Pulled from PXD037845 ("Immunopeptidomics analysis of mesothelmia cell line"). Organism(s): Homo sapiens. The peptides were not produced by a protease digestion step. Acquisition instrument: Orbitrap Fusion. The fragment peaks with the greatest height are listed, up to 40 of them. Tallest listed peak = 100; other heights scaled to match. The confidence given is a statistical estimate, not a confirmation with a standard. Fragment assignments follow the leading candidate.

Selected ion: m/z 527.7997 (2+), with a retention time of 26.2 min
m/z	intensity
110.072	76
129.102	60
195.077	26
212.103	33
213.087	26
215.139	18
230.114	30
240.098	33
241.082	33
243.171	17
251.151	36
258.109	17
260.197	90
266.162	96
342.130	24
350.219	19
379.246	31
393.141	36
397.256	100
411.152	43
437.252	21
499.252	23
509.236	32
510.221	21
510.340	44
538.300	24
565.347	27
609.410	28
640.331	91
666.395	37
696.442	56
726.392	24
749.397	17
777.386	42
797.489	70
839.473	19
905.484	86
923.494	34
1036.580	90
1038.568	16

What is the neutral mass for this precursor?
Applying (m/z − 1.00728) × 2 yields 1053.585 Da.

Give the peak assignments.
y3 397.256
internal HK 266.162
b6-H2O 640.331
y2 260.197
b8-H2O 905.484
H immonium 110.072
y7 797.489
y6 696.442
y4 510.340
b7-H2O 777.386
internal IH 251.151
b8 923.494
b2-NH3 241.082
b2-H2O 240.098
y3-H2O 379.246
a2 230.114
y5 609.410
b3-NH3 342.130
internal SVIH 437.252
internal VIH 350.219
b2 258.109
y2-NH3 243.171

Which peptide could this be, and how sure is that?
* QETSVIHKI	99%

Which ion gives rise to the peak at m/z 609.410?
m/z 609.410 corresponds to y5, i.e. the last 5 residues (VIHKI), charge 1+.

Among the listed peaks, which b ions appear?
b2 and b8.